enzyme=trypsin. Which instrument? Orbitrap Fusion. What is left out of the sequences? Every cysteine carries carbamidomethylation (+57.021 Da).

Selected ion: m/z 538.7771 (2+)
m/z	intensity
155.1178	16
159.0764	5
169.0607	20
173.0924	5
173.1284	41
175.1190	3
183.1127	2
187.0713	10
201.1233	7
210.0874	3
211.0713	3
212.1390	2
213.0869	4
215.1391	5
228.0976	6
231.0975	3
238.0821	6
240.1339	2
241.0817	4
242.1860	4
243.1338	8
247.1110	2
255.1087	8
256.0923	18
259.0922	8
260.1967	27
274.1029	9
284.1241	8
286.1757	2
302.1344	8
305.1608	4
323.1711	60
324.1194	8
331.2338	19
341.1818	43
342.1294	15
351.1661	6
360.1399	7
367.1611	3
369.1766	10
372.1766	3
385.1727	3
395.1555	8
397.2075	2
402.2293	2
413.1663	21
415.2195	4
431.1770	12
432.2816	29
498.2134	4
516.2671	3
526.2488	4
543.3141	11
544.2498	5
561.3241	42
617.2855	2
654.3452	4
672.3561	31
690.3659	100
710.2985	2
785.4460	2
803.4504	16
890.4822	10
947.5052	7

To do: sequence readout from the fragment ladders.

Precursor (2+) at m/z 538.7771: neutral mass 1075.540 Da.

With water plus a proton (19.018) as the starting point, the y ladder from the C-terminus reads:
y2 260.1967: +241.1789 = a gap (could be K + L/I, in either order)
y3 331.2338: +71.0371 = A
y4 432.2816: +101.0478 = T
y5 561.3241: +129.0425 = E
y6 690.3659: +129.0418 = E
y7 803.4504: +113.0845 = L/I
y8 890.4822: +87.0318 = S
y9 947.5052: +57.0230 = G
Delta mass, final y ion to intact peptide (MH+): 129.04 = E

Reading the b ions from the N-terminus, with a proton (1.007) as the start:
b 187.0713: +186.0640 = a gap (could be W, or A + D, or E + G, in either order)
b 274.1029: +87.0316 = S

That gives EGSLEETA(241.1789 Da); these steps do not settle the rest. I and L are not distinguished.

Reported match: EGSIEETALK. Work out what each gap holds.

Gap 241.1789 -> LK (241.179)
The peptide's calculated mass is 1075.540 Da.

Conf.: 0.99
Peak assignments: 690.3659 [y6], 561.3241 [y5], 173.1284 [internal-SI-CO], 672.3561 [y6-H2O], 432.2816 [y4], 260.1967 [y2], 169.0607 [b2-H2O], 331.2338 [y3], 256.0923 [b3-H2O], 803.4504 [y7], 342.1294 [internal-EET-H2O], 431.1770 [internal-EETA], 543.3141 [y5-H2O], 369.1766 [b4-H2O], 890.4822 [y8], 187.0713 [b2], 274.1029 [b3], 243.1338 [internal-IE], 302.1344 [internal-ETA], 259.0922 [internal-EE], 284.1241 [internal-ETA-H2O], 360.1399 [internal-EET], 201.1233 [internal-SI], 947.5052 [y9], 173.0924 [internal-TA], 215.1391 [internal-IE-CO], 159.0764 [a2], 241.0817 [internal-EE-H2O], 242.1860 [y2-H2O], 213.0869 [internal-ET-H2O], 415.2195 [internal-ETAL], 231.0975 [internal-ET], 372.1766 [internal-IEE], 286.1757 [internal-TAL], 785.4460 [y7-H2O], 402.2293 [y7++], 183.1127 [internal-SI-H2O]